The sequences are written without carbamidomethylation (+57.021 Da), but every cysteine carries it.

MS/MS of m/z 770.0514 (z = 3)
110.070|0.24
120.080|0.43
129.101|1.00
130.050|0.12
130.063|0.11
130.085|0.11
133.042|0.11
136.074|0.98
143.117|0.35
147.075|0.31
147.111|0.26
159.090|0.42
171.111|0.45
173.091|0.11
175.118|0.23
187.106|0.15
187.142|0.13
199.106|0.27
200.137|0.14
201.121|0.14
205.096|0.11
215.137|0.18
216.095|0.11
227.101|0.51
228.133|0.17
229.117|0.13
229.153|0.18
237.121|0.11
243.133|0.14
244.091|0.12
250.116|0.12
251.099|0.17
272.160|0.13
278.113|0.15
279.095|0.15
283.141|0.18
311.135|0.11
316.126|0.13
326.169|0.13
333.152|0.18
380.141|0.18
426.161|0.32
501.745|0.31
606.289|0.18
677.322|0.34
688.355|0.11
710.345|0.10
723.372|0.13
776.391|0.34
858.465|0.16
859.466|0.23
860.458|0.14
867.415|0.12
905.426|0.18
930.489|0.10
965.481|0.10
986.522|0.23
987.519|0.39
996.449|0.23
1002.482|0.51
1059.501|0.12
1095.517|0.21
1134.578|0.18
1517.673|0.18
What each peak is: 129.101 = y_1-H2O; 130.085 = y_1-NH3; 133.042 = imm. C(cam); 136.074 = imm. Y; 143.117 = a_2; 147.111 = y_1; 171.111 = b_2; 229.153 = y_2-NH3; 272.160 = b_3; 326.169 = int(PEV); 380.141 = int(TYD); 501.745 = y_9^2; 606.289 = y_5; 677.322 = y_6; 776.391 = y_7; 905.426 = y_8; 1002.482 = y_9; 1517.673 = y_14
Likeliest peptide: VATYDLKPEMSAPEVAAECVK
ID confidence: probable
Could also be: n/a
Modifications: only the fixed ones
Calculated monoisotopic mass: 2307.1127 Da
Mass error: +8.5 ppm
Bond coverage: 9 of 20
Residues whose order the peaks leave open: V1-A2, Y4-K7, P8-A12, A17-V20

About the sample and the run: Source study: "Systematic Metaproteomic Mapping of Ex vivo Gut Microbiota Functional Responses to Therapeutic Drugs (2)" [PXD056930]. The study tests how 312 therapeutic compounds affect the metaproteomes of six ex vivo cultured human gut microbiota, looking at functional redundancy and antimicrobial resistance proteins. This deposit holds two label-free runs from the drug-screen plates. The protease here was trypsin. The measurements used Orbitrap Exploris 480 as the mass spectrometer and HCD for fragmentation.